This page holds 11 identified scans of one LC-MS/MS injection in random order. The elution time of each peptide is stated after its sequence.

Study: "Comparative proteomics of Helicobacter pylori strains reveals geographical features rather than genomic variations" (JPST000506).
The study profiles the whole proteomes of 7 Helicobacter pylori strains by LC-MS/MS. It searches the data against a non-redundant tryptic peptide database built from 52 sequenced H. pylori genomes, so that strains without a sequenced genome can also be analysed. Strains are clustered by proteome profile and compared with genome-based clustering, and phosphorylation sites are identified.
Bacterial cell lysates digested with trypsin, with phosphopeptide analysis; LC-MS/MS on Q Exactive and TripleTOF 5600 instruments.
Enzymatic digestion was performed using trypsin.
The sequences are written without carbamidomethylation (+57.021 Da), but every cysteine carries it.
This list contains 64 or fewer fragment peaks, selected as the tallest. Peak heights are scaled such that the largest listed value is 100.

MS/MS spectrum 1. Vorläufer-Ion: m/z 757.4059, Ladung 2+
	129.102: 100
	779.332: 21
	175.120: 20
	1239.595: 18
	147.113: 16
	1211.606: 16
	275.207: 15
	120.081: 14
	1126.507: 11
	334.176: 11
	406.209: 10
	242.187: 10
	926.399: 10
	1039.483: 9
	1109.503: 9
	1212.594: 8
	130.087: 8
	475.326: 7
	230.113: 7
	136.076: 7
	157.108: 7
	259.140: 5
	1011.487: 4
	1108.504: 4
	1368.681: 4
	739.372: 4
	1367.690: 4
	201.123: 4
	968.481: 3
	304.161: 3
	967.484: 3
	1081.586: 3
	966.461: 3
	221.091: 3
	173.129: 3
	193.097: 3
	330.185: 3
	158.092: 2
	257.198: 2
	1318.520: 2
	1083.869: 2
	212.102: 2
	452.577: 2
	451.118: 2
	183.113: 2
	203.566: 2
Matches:
- RYSEQDFISLKK, probability 99%
Annotation:
120.081 → imm F
129.102 → y1-H2O+
130.087 → y1-NH3+
136.076 → imm Y
147.113 → y1+
257.198 → y2-H2O+
275.207 → y2+
475.326 → y4+
779.332 → b6+
926.399 → b7+
1011.487 → a8+
1039.483 → b8+
1108.504 → b9-H2O+
1126.507 → b9+
1211.606 → a10+
1239.595 → b10+
1367.690 → b11+
tR = 114.9 min

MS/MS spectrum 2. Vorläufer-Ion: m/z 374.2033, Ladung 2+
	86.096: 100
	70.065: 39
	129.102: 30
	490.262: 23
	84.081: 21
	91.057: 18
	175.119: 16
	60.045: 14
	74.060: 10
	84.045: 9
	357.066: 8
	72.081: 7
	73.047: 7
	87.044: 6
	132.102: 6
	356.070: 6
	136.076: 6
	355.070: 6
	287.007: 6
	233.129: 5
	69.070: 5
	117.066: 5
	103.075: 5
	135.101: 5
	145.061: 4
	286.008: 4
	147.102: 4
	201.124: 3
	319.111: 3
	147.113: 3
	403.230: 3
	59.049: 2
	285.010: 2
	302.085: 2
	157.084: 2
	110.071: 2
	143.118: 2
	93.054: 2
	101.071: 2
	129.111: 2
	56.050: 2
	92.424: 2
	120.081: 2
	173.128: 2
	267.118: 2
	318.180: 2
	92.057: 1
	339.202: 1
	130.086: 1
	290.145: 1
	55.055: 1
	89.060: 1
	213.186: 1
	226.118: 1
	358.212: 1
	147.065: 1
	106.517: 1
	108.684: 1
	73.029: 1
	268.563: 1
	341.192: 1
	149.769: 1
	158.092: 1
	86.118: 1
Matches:
- SGISLDR, probability 95%
Annotation:
60.045 → a1+
86.096 → imm L/I
117.066 → a2+
145.061 → b2+
158.092 → y1-NH3+
175.119 → y1+
290.145 → y2+
403.230 → y3+
490.262 → y4+
tR = 34.3 min

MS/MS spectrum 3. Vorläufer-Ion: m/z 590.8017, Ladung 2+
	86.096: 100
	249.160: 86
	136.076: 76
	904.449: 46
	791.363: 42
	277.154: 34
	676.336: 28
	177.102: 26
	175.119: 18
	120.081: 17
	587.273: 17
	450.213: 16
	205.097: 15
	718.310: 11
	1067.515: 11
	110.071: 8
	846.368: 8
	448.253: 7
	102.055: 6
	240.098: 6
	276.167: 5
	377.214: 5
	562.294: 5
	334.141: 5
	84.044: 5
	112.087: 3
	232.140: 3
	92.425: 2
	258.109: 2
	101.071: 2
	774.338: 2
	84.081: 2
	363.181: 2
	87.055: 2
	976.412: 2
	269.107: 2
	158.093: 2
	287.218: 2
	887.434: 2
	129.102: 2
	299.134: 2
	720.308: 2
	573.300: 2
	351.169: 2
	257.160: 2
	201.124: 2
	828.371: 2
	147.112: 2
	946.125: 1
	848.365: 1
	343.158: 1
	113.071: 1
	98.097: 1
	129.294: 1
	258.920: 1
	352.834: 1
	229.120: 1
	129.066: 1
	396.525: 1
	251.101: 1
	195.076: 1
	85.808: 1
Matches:
- IYLDNNATTR, probability 99%
Annotation:
86.096 → imm L/I
87.055 → imm N
112.087 → imm R-NH3
136.076 → imm Y
158.093 → y1-NH3+
175.119 → y1+
201.124 → internal LD-CO
229.120 → internal LD
249.160 → a2+
276.167 → y2+
277.154 → b2+
377.214 → y3+
448.253 → y4+
562.294 → y5+
676.336 → y6+
774.338 → y7-NH3+
791.363 → y7+
887.434 → b8-H2O+
904.449 → y8+
1067.515 → y9+
tR = 54.0 min

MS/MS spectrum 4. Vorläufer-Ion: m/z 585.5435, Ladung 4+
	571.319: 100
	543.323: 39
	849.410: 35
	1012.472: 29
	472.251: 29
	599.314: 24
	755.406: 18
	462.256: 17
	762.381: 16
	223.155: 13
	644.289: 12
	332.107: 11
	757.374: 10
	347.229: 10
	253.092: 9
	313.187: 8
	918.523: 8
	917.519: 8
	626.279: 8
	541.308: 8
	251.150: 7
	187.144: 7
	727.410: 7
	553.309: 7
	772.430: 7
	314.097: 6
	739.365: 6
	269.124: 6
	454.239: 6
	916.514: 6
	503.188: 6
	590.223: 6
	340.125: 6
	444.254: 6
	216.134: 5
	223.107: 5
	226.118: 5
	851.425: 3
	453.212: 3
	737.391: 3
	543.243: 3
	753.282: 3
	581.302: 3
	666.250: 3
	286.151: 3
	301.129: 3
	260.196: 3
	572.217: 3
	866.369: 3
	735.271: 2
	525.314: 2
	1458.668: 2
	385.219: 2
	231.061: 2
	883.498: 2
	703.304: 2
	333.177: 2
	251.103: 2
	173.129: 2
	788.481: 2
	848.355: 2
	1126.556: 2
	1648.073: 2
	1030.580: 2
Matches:
- ERVSVPSKDDTIYSYHDSIK, probability 99%
Annotation:
216.134 → internal SK
223.107 → internal YS-CO
231.061 → internal DD
251.103 → internal YS
253.092 → internal HD
260.196 → y2+
269.124 → b2-NH3+
286.151 → b2+
301.129 → internal YH
313.187 → internal PSK
314.097 → internal DDT-H2O
332.107 → internal DDT
340.125 → internal HDS
347.229 → y3+
385.219 → b3+
444.254 → a4+
453.212 → internal HDSI
454.239 → b4-H2O+
462.256 → y4+
472.251 → b4+
503.188 → internal SYHD
543.243 → internal PSKDD
543.323 → a5+
553.309 → b5-H2O+
571.319 → b5+
581.302 → y5-H2O+
599.314 → y5+
644.289 → internal PSKDDT
727.410 → a7+
737.391 → b7-H2O+
755.406 → b7+
762.381 → y6+
849.410 → y7+
883.498 → b8+
1012.472 → y8+
tR = 113.7 min

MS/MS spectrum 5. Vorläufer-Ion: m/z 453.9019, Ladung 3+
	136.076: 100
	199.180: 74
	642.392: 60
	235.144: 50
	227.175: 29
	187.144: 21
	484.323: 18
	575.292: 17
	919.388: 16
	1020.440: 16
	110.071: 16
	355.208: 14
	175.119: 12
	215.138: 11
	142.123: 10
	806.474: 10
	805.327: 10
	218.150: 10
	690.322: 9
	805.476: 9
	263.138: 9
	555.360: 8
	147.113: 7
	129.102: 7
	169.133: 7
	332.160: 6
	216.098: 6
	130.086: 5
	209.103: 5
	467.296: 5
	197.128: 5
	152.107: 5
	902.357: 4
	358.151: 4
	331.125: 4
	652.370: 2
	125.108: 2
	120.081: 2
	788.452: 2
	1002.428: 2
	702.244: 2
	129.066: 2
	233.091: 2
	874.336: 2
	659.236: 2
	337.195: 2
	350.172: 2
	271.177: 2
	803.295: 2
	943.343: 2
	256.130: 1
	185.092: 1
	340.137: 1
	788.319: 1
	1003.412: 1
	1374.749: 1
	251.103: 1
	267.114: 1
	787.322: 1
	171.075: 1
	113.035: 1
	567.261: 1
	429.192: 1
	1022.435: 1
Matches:
- ILLTNDDGYHAK, probability 99%
Annotation:
110.071 → imm H
129.102 → y1-H2O+
130.086 → y1-NH3+
136.076 → imm Y
147.113 → y1+
187.144 → internal LT-CO
197.128 → internal LT-H2O
199.180 → a2+
209.103 → internal HA
215.138 → internal LT
216.098 → internal TN
218.150 → y2+
227.175 → b2+
331.125 → internal TND
355.208 → y3+
358.151 → internal GYH
567.261 → y10++
575.292 → y5+
652.370 → b6-H2O+
690.322 → y6+
788.319 → y7-NH3+
902.357 → y8-NH3+
919.388 → y8+
1002.428 → y9-H2O+
1003.412 → y9-NH3+
1020.440 → y9+
Further peaks fit a co-eluting peptide: VYSAPVIR (2+, m/z 452.77): y1+ 175.119, b2+ 263.138, b3+ 350.172, y4+ 484.323, y5+ 555.360, y6+ 642.392
tR = 70.8 min

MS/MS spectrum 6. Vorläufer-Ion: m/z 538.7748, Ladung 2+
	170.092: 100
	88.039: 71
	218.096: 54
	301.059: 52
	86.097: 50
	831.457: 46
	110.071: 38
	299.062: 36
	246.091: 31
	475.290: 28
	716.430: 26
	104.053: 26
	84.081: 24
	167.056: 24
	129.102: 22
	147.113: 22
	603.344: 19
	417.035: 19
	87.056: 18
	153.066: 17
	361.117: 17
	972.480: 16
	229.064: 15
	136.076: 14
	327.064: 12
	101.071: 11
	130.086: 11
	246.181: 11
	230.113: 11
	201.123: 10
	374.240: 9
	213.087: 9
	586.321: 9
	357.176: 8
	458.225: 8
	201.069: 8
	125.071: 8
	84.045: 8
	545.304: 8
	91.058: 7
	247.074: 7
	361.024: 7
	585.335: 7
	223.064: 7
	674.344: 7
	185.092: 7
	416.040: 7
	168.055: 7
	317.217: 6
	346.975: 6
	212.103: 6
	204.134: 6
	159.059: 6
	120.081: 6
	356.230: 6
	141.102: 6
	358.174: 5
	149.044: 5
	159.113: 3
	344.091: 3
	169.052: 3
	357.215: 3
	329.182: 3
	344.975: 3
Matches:
- NMDIQTQVK, probability 99%
Annotation:
84.045 → imm Q-NH3
84.081 → imm K-NH3
86.097 → imm L/I
87.056 → a1+
88.039 → imm D
101.071 → imm Q
104.053 → imm M
129.102 → y1-H2O+
130.086 → y1-NH3+
147.113 → y1+
218.096 → a2+
229.064 → b2-NH3+
246.091 → b2+
246.181 → y2+
329.182 → internal TQV
344.091 → b3-NH3+
356.230 → y3-H2O+
357.176 → internal DIQ
357.215 → y3-NH3+
358.174 → internal QTQ
361.117 → b3+
374.240 → y3+
458.225 → internal DIQT
475.290 → y4+
585.335 → y5-H2O+
586.321 → y5-NH3+
603.344 → y5+
716.430 → y6+
831.457 → y7+
tR = 54.6 min

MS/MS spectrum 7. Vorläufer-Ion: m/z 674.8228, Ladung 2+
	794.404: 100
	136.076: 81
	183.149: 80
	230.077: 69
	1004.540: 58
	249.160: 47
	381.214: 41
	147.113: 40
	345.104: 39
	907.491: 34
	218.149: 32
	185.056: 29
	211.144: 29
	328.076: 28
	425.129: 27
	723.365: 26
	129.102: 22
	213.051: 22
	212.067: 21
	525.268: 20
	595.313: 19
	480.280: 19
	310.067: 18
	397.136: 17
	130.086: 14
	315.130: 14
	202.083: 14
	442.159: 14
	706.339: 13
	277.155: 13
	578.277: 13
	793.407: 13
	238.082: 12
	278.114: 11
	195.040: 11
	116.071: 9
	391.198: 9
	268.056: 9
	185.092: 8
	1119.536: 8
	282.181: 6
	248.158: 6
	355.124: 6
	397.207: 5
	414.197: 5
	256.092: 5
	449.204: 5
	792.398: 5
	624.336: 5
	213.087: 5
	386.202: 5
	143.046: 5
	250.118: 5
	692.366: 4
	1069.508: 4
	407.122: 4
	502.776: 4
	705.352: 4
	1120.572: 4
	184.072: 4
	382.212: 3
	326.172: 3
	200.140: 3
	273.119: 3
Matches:
- DNDPIAQDVYAK, probability 99%
Annotation:
129.102 → y1-H2O+
130.086 → y1-NH3+
136.076 → imm Y
147.113 → y1+
183.149 → internal PI-CO
185.092 → internal DP-CO
200.140 → y2-H2O+
202.083 → a2+
211.144 → internal PI
212.067 → b2-H2O+
213.051 → b2-NH3+
213.087 → internal DP
218.149 → y2+
230.077 → b2+
282.181 → internal PIA
315.130 → internal AQD
326.172 → internal DPI
328.076 → b3-NH3+
345.104 → b3+
381.214 → y3+
397.207 → internal DPIA
414.197 → internal AQDV
425.129 → b4-NH3+
442.159 → b4+
449.204 → internal DVYA
480.280 → y4+
502.776 → y9++
525.268 → internal PIAQD
578.277 → y5-NH3+
595.313 → y5+
624.336 → internal PIAQDV
705.352 → y6-H2O+
706.339 → y6-NH3+
723.365 → y6+
794.404 → y7+
907.491 → y8+
1004.540 → y9+
tR = 114.1 min

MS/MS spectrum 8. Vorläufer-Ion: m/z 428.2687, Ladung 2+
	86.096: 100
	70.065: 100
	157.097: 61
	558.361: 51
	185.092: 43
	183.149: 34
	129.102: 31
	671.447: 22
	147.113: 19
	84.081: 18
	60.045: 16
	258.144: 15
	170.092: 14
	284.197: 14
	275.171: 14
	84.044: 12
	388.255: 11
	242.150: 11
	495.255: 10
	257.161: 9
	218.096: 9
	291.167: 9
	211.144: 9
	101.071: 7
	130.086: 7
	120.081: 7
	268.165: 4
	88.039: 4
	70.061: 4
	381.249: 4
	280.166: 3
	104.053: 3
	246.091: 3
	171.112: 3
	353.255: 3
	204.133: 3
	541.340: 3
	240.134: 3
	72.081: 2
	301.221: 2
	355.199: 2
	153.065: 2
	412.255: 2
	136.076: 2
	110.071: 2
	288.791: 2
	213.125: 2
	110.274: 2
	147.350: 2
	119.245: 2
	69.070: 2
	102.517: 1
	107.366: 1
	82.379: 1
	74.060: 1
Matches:
- SPIGLLQK, probability 99%
Annotation:
60.045 → a1+
70.065 → imm P
84.044 → imm Q-NH3
84.081 → imm K-NH3
86.096 → imm L/I
101.071 → imm Q
129.102 → y1-H2O+
130.086 → y1-NH3+
147.113 → y1+
157.097 → a2+
171.112 → internal IG
183.149 → internal PI-CO
185.092 → b2+
211.144 → internal PI
242.150 → internal LQ
257.161 → y2-H2O+
258.144 → y2-NH3+
268.165 → internal PIG
275.171 → y2+
280.166 → b3-H2O+
284.197 → internal IGL
355.199 → b4+
381.249 → internal PIGL
388.255 → y3+
412.255 → internal GLLQ
541.340 → y5-NH3+
558.361 → y5+
671.447 → y6+
tR = 111.6 min

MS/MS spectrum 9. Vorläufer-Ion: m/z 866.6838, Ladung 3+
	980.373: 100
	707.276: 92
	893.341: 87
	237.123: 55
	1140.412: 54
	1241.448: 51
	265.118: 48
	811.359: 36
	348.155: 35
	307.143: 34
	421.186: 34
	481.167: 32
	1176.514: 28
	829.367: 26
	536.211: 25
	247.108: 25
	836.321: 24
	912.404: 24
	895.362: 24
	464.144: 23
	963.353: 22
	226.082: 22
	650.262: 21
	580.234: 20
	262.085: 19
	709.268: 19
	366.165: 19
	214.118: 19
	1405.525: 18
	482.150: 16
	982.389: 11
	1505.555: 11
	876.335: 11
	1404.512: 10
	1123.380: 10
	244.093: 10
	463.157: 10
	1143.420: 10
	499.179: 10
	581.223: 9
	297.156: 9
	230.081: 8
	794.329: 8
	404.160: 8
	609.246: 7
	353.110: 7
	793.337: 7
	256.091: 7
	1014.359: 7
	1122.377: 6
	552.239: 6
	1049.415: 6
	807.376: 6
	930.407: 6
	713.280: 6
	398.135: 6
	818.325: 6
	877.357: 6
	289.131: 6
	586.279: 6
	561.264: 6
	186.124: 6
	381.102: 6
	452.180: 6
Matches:
- ENNGTVDVTYTYTCSGEGNDNCK, probability 99%
Annotation:
226.082 → b2-H2O+
237.123 → internal TY-CO
244.093 → b2+
247.108 → internal TY-H2O
262.085 → internal TC
265.118 → internal TY
289.131 → y2-H2O+
307.143 → y2+
348.155 → internal TYT-H2O
366.165 → internal TYT
398.135 → b4-NH3+
404.160 → y3-NH3+
421.186 → y3+
499.179 → b5-NH3+
536.211 → y4+
650.262 → y5+
707.276 → y6+
713.280 → b7-NH3+
811.359 → b8-H2O+
829.367 → b8+
836.321 → y7+
876.335 → y15-H2O++
893.341 → y8+
912.404 → b9-H2O+
930.407 → b9+
963.353 → y9-NH3+
980.373 → y9+
1123.380 → y10-NH3+
1140.412 → y10+
1176.514 → b11-H2O+
1241.448 → y11+
1404.512 → y12+
1505.555 → y13+
tR = 119.2 min

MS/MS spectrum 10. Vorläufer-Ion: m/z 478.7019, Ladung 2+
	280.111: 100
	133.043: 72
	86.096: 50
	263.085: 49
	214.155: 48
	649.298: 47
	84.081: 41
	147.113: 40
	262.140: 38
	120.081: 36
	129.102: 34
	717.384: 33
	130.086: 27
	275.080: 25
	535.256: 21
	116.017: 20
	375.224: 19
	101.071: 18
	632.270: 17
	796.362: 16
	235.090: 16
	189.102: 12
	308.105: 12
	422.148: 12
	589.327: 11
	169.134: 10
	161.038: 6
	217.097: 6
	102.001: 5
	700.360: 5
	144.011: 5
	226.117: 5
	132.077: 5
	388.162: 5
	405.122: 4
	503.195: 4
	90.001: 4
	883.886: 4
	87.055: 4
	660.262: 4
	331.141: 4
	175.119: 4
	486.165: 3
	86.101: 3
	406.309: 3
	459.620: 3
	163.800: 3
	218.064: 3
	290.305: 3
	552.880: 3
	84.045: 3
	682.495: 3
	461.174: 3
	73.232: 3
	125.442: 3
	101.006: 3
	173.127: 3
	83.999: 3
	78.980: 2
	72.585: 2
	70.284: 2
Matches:
- CFNCLDK, probability 99%
Annotation:
84.081 → imm K-NH3
86.096 → imm L/I
87.055 → imm N
120.081 → imm F
129.102 → y1-H2O+
130.086 → y1-NH3+
133.043 → a1+
147.113 → y1+
262.140 → y2+
275.080 → internal NC
280.111 → a2+
308.105 → b2+
375.224 → y3+
388.162 → internal NCL
405.122 → b3-NH3+
422.148 → b3+
503.195 → internal NCLD
535.256 → y4+
632.270 → y5-NH3+
649.298 → y5+
796.362 → y6+
tR = 43.0 min

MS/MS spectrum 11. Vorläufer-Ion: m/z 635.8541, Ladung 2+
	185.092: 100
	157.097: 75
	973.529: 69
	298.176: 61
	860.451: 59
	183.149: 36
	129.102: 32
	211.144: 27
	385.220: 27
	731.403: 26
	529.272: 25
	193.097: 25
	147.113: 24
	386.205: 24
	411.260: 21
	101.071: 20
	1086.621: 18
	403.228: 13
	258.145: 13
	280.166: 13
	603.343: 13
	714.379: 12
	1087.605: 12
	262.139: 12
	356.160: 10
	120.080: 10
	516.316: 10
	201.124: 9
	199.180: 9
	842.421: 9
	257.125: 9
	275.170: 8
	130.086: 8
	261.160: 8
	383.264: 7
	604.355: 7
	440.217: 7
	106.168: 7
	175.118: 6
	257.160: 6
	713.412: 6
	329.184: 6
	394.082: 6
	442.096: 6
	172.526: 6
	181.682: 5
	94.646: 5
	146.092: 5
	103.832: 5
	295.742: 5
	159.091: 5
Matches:
- SPILEQSIQQK, probability 99%
Annotation:
101.071 → imm Q
129.102 → y1-H2O+
130.086 → y1-NH3+
147.113 → y1+
157.097 → a2+
183.149 → internal PI-CO
185.092 → b2+
201.124 → internal SI
211.144 → internal PI
257.125 → internal QQ
257.160 → y2-H2O+
258.145 → y2-NH3+
275.170 → y2+
280.166 → b3-H2O+
298.176 → b3+
329.184 → internal QSI
383.264 → a4+
385.220 → y3-H2O+
386.205 → y3-NH3+
403.228 → y3+
411.260 → b4+
516.316 → y4+
603.343 → y5+
714.379 → y6-NH3+
731.403 → y6+
842.421 → y7-H2O+
860.451 → y7+
973.529 → y8+
1086.621 → y9+
tR = 86.7 min